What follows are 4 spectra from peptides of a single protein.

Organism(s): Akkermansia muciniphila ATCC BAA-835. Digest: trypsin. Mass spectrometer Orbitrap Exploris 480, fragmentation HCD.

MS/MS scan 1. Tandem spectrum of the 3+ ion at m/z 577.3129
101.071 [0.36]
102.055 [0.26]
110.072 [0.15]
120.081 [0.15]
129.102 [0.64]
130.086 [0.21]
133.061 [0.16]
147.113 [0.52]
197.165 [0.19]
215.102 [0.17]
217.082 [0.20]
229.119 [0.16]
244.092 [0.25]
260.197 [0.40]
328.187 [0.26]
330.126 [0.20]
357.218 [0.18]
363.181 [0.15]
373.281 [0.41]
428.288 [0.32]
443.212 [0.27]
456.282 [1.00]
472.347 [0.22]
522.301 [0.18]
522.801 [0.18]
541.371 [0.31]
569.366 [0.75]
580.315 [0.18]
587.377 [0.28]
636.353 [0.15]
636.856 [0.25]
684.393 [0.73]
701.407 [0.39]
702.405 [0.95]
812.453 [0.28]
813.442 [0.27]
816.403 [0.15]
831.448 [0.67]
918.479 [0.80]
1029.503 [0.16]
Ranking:
* KIDVIDQSEDDVLIK - 99%
Explained peaks: 147.113 y(1); 260.197 y(2); 373.281 y(3); 472.347 y(4); 587.377 y(5); 702.405 y(6); 831.448 y(7); 918.479 y(8); 357.218 b(3); 456.282 b(4); 569.366 b(5); 684.393 b(6); 812.453 b(7); 129.102 y(1)-H2O; 130.086 y(1)-NH3; 813.442 y(7)-H2O; 1029.503 y(9)-NH3; 428.288 a(4); 541.371 a(5); 215.102 int. DV; 217.082 int. SE; 229.119 int. ID; 244.092 int. DQ; 328.187 int. IDV; 443.212 int. DVID; 101.071 Imm-Q; 102.055 Imm-E

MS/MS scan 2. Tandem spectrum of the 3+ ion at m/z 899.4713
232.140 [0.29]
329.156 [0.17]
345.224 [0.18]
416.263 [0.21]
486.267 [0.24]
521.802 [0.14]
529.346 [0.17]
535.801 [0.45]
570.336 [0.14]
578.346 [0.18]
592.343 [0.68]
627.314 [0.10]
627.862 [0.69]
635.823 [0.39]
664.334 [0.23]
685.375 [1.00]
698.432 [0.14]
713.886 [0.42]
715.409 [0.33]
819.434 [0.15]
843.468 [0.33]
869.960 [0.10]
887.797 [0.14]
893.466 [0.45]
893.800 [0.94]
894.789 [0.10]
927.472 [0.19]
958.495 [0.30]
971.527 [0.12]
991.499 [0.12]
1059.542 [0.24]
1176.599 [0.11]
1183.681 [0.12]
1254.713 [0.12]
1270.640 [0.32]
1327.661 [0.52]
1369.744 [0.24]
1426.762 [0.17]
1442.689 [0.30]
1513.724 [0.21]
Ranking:
* RGDKIKTGDVLADGPNTDQGELALGR - 99%
Explained peaks: 232.140 y(2); 345.224 y(3); 416.263 y(4); 529.346 y(5); 715.409 y(7); 843.468 y(8); 958.495 y(9); 1059.542 y(10); 1270.640 y(12); 635.823 y(12)++; 1327.661 y(13); 664.334 y(13)++; 1442.689 y(14); 1513.724 y(15); 329.156 b(3); 570.336 b(5); 698.432 b(6); 971.527 b(9); 486.267 b(9)++; 535.801 b(10)++; 1183.681 b(11); 592.343 b(11)++; 1254.713 b(12); 627.862 b(12)++; 1369.744 b(13); 685.375 b(13)++; 1426.762 b(14); 713.886 b(14)++; 819.434 b(16)++; 869.960 b(17)++; 927.472 b(18)++; 991.499 b(19)++; 1176.599 b(23)++; 627.314 y(12)-NH3++; 893.466 precursor-H2O+++; 893.800 precursor-NH3+++

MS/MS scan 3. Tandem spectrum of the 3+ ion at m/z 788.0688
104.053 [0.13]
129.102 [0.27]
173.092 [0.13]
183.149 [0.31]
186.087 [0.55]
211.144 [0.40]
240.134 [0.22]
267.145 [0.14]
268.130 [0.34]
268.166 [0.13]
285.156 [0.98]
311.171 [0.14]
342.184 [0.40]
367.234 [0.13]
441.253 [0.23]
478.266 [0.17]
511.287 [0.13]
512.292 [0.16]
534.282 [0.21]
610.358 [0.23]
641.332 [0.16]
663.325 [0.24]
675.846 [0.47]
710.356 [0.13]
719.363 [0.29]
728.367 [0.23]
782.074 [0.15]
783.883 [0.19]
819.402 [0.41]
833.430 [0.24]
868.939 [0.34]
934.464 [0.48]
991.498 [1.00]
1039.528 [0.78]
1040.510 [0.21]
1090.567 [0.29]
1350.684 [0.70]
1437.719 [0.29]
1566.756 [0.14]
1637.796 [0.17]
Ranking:
* QGVPLMVAESPYVGTGIEGKCAR - 99%
Explained peaks: 534.282 y(5); 663.325 y(6); 833.430 y(8); 991.498 y(10); 1090.567 y(11); 1350.684 y(13); 675.846 y(13)++; 1437.719 y(14); 719.363 y(14)++; 1566.756 y(15); 783.883 y(15)++; 1637.796 y(16); 819.402 y(16)++; 868.939 y(17)++; 1039.528 y(20)++; 186.087 b(2); 285.156 b(3); 710.356 y(14)-H2O++; 267.145 b(3)-H2O; 268.130 b(3)-NH3; 478.266 b(5)-NH3; 183.149 int. PL-CO; 211.144 int. PL; 342.184 int. PLM; 367.234 int. GVPL; 441.253 int. VPLM; 512.292 int. PLMVA; 641.332 int. PLMVAE; 104.053 Imm-M

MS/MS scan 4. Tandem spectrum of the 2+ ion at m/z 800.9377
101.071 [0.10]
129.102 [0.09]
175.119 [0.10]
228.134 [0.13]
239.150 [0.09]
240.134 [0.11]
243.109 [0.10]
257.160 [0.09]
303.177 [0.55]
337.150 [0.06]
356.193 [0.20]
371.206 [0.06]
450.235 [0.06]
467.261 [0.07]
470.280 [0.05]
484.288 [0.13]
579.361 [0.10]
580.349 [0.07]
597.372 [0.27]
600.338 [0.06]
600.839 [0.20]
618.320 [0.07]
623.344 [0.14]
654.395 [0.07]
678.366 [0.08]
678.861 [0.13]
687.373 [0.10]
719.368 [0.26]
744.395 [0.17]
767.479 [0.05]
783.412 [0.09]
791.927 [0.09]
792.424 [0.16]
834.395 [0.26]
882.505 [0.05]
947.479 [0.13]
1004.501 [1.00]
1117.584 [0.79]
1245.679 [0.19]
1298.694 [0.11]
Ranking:
* INQKLGLDTSLDQR - 99%
Explained peaks: 175.119 y(1); 303.177 y(2); 618.320 y(5); 719.368 y(6); 834.395 y(7); 947.479 y(8); 1004.501 y(9); 1117.584 y(10); 1245.679 y(11); 623.344 y(11)++; 687.373 y(12)++; 744.395 y(13)++; 228.134 b(2); 356.193 b(3); 484.288 b(4); 597.372 b(5); 654.395 b(6); 767.479 b(7); 882.505 b(8); 1298.694 b(12); 678.366 y(12)-H2O++; 678.861 y(12)-NH3++; 467.261 b(4)-NH3; 579.361 b(5)-H2O; 580.349 b(5)-NH3; 791.927 precursor-H2O++; 792.424 precursor-NH3++; 243.109 int. NQ; 257.160 int. QK; 371.206 int. NQK; 101.071 Imm-Q

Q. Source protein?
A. DNA-directed RNA polymerase subunit beta (rpoB, B2UQY2).

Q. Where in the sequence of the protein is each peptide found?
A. KIDVIDQSEDDVLIK (267-281), INQKLGLDTSLDQR (337-350), QGVPLMVAESPYVGTGIEGKCAR (622-644), RGDKIKTGDVLADGPNTDQGELALGR (721-746).

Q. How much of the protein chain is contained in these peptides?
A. 78 of its 1312 residues (6%).